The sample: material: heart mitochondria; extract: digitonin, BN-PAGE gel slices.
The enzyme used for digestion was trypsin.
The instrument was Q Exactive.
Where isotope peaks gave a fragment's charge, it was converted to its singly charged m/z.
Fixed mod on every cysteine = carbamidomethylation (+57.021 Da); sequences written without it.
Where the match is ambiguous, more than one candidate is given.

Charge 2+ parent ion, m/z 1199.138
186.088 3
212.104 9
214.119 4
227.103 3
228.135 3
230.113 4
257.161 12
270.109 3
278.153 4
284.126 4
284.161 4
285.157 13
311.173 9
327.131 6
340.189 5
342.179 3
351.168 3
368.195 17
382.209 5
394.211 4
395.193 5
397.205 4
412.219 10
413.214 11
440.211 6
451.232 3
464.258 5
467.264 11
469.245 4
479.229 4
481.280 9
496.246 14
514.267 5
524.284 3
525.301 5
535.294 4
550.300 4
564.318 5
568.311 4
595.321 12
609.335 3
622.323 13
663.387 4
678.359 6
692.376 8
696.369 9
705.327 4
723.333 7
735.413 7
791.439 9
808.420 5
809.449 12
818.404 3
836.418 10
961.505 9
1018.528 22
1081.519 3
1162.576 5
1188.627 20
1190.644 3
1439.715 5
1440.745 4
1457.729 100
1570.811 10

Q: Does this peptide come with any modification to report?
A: No, there is none to report.

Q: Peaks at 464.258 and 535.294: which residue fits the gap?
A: Observed difference: 71.036. Matching residue: alanine (A). Residue mass: 71.037.

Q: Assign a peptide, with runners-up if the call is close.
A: AGGVQTVTLIPGDGIGPEISASVMK
How sure: near certain

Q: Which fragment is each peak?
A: 278.153 -> y2; 464.258 -> y4; 535.294 -> y5; 622.323 -> y6; 735.413 -> y7; 961.505 -> y9; 1018.528 -> y10; 1188.627 -> y12; 1457.729 -> y15; 1570.811 -> y16; 186.088 -> b3; 285.157 -> b4; 413.214 -> b5; 514.267 -> b6; 1439.715 -> y15-18; 496.246 -> b6-18; 595.321 -> b7-18; 696.369 -> b8-18; 809.449 -> b9-18; 257.161 -> a4; 1190.644 -> precursor-17^2; 212.104 -> internal-QT-18; 214.119 -> internal-GGV; 227.103 -> internal-PE; 228.135 -> internal-VQ; 230.113 -> internal-QT; 270.109 -> internal-PGD; 284.126 -> internal-GPE; 327.131 -> internal-PGDG; 340.189 -> internal-PEI; 342.179 -> internal-GGVQ

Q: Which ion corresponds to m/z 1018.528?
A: Ion y10 is the peak at m/z 1018.528: the last 10 residues (GPEISASVMK), charge 1+.

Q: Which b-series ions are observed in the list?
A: b3, b4, b5 and b6.

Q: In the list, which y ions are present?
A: y2, y4, y5, y6, y7, y9, y10, y12, y15 and y16.

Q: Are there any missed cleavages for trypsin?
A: There are none.